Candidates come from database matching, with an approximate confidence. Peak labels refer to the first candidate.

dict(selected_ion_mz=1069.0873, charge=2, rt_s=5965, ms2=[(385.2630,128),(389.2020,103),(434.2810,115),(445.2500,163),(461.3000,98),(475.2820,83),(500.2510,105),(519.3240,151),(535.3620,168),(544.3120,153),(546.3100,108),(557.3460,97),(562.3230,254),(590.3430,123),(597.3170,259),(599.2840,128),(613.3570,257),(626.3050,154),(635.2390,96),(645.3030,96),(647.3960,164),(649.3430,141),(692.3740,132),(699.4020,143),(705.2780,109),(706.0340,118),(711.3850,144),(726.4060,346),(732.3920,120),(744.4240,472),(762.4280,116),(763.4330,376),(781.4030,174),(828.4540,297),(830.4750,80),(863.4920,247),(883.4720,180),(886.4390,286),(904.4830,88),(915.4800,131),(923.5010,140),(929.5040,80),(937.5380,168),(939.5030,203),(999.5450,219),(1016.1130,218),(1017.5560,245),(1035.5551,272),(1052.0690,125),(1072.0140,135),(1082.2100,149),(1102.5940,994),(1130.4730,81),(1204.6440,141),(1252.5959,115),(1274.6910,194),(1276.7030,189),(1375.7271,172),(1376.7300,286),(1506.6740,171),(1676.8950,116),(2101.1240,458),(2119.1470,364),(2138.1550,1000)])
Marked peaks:
y5+ 519.3240
y6+ 590.3430
y12+ 1102.5940
y18+ 1676.8950
b5+ 562.3230
b6+ 649.3430
b7+ 762.4280
b8+ 863.4920
b10+ 1035.5551
b13+ 1274.6910
b14+ 1375.7271
b5-H2O+ 544.3120
b7-H2O+ 744.4240
b10-H2O+ 1017.5560
b14+ 13C 1376.7300
Proposed sequence: FIISTSITTAPAATTAATSLAK
Probability correct: 0.90
Also possible: nothing close
Modifications: none; Formula: C95H161N23O32; Theoretical neutral mass: 2136.1678 Da; Matched intensity: 30%; Organism: Homo sapiens; Measured neutral mass: 2136.160 Da

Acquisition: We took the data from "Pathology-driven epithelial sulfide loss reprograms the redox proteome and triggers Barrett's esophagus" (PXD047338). Derived from Homo sapiens. Conditions of this sample: material: esophageal biopsy. Proteins were cut into peptides with trypsin. Spectrometer: timsTOF Pro 2.